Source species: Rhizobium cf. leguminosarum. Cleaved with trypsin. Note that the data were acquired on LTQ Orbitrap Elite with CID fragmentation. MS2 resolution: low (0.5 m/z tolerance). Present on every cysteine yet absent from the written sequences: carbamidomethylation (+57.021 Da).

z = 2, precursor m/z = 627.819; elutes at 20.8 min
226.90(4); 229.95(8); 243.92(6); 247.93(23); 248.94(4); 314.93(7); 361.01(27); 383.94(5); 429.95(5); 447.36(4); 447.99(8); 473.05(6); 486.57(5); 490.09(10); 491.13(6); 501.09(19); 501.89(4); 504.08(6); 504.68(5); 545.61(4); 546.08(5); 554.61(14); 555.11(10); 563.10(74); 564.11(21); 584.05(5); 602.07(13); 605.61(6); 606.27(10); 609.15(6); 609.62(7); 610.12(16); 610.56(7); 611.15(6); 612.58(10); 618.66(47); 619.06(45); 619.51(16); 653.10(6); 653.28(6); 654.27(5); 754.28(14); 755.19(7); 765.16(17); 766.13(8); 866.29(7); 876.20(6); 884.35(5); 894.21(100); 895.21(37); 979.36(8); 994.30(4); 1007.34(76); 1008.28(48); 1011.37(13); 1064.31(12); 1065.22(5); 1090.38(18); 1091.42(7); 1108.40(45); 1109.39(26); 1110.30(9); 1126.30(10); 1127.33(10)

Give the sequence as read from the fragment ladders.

The 2+ precursor at m/z 627.819 corresponds to a neutral mass of 1253.623 Da.

Reading from the C-terminal end, the y series starts at water plus a proton (19.018):
y2 247.93: +228.91 = a gap (could be D + N, or K/Q + T, in either order)
y3 361.01: +113.08 = L/I
y4 490.09: +129.08 = E
y5 653.10: +163.01 = Y
y6 754.28: +101.18 = T
y8 1011.37: +257.09 = a gap (could be A + W, or C(+57.02) + P, or E + K/Q, or R + T, in either order)
What is left from the last y ion to MH+: 243.26 = a gap (could be D + K/Q, or E + N, or G + W, or R + S, in either order)

b ladder, read from the N-terminal end, beginning with a proton (1.007):
b2 243.92: +242.91 = a gap (could be D + K/Q, or E + N, or G + W, or R + S, in either order)
b4 501.09: +257.17 = a gap (could be A + W, or C(+57.02) + P, or E + K/Q, or R + T, in either order)
b5 602.07: +100.98 = T
b6 765.16: +163.09 = Y
b7 894.21: +129.05 = E
b8 1007.34: +113.13 = L/I
b9 1108.40: +101.06 = T
Subtract the last b ion from the whole peptide (MH+, less water): 128.22 = K/Q

Sequence with mass gaps: <gap 242.91><gap 257.17>TYELT(K/Q). Leu and Ile weigh the same, so both are written L.

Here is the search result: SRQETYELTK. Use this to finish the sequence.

Gap 242.91 -> SR (243.133)
Gap 257.17 -> QE (257.101)
Total: 1253.625 Da calculated, 1253.623 Da from the precursor.

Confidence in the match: 0.99
Assigned peaks:
b2-NH3 226.90
y2-H2O 229.95
b2 243.92
y2 247.93
y3 361.01
y4 490.09
b4 501.09
b9^2+ 554.61
b5 602.07
precursor-H2O^2+ 618.66
y5 653.10
y6 754.28
y6 M+1 755.19
b6 765.16
b6 M+1 766.13
b7-H2O 876.20
b7 894.21
b7 M+1 895.21
a8 979.36
y8-NH3 994.30
b8 1007.34
b8 M+1 1008.28
y8 1011.37
b9-H2O 1090.38
b9 1108.40
b9 M+1 1109.39